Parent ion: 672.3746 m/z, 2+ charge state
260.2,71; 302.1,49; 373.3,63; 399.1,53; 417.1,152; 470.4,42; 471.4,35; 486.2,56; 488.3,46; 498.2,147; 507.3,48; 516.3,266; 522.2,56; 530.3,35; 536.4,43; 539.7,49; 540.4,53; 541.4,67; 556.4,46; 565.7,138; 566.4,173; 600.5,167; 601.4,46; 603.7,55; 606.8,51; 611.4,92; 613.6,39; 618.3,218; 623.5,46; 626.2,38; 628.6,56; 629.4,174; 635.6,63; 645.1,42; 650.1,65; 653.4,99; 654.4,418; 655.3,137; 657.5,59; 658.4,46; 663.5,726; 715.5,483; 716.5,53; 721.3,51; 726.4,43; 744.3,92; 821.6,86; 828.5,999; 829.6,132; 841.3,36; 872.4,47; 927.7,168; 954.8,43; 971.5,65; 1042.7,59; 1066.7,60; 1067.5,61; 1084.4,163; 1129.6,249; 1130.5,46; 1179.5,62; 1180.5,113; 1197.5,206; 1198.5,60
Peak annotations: y2 (260.2) | b3 (302.1) | y3 (373.3) | b4-H2O (399.1) | b4 (417.1) | a5 (488.3) | b5-H2O (498.2) | b5 (516.3) | y5 (600.5) | b6-H2O (611.4) | b6 (629.4) | precursor-H2O++ (663.5) | y6 (715.5) | y6 iso1 (716.5) | b7-H2O (726.4) | b7 (744.3) | y7 (828.5) | y7 iso1 (829.6) | y8 (927.7) | b9 (971.5) | y9 (1042.7) | b10-NH3 (1067.5) | b10 (1084.4) | y10 (1129.6) | y10 iso1 (1130.5) | b11 (1197.5) | b11 iso1 (1198.5)
ID: VDSDVIDNLIIK
Posterior probability: 0.99
Modified residues: none | Precursor mass error: +0.2 ppm | Matched intensity: 63% | Protein match: Chaperone protein HtpG (htpG, Q8A9B8) | Location: 472-483

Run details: The sample was taken from Bacteroides thetaiotaomicron. Experimental condition: strain: 3731. Proteins were cut into peptides with trypsin. Instrument used: LTQ Orbitrap Classic. Low-resolution MS/MS; allow 0.5 m/z on fragment masses.